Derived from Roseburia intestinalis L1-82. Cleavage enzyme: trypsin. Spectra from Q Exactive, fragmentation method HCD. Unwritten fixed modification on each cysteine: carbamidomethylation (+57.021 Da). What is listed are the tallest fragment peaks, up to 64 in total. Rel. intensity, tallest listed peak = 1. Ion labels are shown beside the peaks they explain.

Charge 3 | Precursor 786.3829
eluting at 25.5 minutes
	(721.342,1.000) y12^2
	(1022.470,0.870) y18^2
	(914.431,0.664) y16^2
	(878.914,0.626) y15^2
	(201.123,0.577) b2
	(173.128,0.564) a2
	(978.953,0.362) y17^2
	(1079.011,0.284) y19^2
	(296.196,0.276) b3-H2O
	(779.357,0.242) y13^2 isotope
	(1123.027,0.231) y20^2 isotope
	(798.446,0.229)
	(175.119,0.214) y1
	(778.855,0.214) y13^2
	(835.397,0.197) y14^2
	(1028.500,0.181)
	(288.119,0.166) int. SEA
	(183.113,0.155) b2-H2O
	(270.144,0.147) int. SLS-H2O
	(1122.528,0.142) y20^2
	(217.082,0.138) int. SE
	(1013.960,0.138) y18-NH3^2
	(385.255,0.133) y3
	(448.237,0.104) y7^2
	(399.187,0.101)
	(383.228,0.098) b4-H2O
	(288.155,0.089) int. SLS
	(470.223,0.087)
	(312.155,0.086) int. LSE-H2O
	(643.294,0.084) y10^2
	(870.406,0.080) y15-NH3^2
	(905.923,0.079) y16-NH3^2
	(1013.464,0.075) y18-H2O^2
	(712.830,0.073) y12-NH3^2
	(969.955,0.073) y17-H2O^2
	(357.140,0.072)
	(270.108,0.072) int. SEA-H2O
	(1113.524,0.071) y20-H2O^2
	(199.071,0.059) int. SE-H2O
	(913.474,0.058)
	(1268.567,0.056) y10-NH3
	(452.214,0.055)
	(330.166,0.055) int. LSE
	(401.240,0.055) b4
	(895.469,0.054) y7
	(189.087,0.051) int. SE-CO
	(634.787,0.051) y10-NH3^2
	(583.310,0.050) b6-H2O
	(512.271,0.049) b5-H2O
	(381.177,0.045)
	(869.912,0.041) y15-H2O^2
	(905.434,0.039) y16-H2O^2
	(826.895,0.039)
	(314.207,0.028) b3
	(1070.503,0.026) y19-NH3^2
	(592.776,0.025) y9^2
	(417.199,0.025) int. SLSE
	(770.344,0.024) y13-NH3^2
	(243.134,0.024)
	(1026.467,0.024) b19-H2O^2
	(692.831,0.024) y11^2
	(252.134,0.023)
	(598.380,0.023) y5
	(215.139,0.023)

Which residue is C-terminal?
Arginine [R].

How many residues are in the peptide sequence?
It has 21 residues.

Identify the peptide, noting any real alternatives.
LSLSEASLDGVTCEHCGRPIR, 99%

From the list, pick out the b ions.
b2, b3 and b4.

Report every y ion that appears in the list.
y1, y3, y5, y7, y9, y10, y11, y12, y13, y14, y15, y16, y17, y18, y19 and y20.